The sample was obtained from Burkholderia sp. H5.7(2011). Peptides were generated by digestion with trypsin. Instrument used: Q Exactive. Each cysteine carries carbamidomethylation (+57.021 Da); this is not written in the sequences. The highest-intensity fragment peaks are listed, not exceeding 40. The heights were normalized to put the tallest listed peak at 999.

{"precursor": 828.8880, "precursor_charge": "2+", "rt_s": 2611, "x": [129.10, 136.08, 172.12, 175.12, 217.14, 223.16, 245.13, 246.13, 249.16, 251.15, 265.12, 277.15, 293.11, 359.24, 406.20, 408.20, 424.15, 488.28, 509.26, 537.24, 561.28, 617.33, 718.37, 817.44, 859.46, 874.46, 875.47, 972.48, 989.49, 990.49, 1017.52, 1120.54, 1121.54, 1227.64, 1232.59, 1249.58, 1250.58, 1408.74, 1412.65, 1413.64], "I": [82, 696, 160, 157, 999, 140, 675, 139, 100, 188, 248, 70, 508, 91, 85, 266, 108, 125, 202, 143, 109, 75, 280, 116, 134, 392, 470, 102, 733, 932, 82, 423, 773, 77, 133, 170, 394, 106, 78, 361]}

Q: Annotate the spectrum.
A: 217.14 (a2); 989.49 (y9); 136.08 (imm Y); 245.13 (b2); 293.11 (internal YE); 1120.54 (y10); 874.46 (y8); 718.37 (y6); 408.20 (b3); 265.12 (internal YE-CO); 1249.58 (y11); 175.12 (y1); 537.24 (b4); 488.28 (y4); 817.44 (y7); 424.15 (internal YEM); 249.16 (internal LY-CO); 359.24 (y3); 406.20 (internal LYE); 1412.65 (y12); 617.33 (y5); 277.15 (internal LY)

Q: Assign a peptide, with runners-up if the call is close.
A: MLYEMDGVTEELAR, 99%